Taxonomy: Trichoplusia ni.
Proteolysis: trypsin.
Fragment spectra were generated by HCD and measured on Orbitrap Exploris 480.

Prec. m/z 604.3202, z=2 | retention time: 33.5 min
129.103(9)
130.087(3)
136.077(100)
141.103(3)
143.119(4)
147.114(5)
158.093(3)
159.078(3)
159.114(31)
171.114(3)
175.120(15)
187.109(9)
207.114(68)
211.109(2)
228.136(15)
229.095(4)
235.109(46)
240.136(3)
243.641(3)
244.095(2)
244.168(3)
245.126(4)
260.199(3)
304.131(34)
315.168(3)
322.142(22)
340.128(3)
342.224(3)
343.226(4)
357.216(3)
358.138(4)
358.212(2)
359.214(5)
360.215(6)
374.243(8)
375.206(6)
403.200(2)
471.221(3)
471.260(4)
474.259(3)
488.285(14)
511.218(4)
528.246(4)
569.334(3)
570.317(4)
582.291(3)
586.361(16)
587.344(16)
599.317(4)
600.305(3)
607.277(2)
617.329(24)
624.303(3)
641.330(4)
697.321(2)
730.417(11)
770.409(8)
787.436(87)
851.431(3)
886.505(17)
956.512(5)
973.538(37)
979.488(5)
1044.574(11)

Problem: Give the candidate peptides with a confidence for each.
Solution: YASVGIENNLK, high, 99%

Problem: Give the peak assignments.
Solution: {"129.103": "y1-H2O", "130.087": "y1-NH3", "136.077": "immonium Y", "143.119": "int(GI-CO)", "147.114": "y1", "159.078": "int(AS)", "159.114": "int(SV-CO)", "171.114": "int(GI)", "187.109": "int(SV)", "207.114": "a2", "228.136": "int(NL)", "229.095": "int(NN)", "235.109": "b2", "244.095": "int(EN)", "260.199": "y2", "304.131": "b3-H2O", "315.168": "int(ASVG)", "322.142": "b3", "340.128": "int(ENN-H2O)", "357.216": "y3-NH3", "358.138": "int(ENN)", "374.243": "y3", "403.200": "b4-H2O", "471.221": "int(IENN)", "471.260": "y4-NH3", "488.285": "y4", "599.317": "y5-H2O", "600.305": "y5-NH3", "617.329": "y5", "730.417": "y6", "770.409": "y7-NH3", "787.436": "y7", "886.505": "y8", "956.512": "y9-NH3", "973.538": "y9", "1044.574": "y10"}

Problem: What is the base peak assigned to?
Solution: m/z 136.077 is identified as immonium Y, representing the immonium ion of tyrosine.

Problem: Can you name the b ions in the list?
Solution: b2 and b3.

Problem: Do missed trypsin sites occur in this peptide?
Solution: No.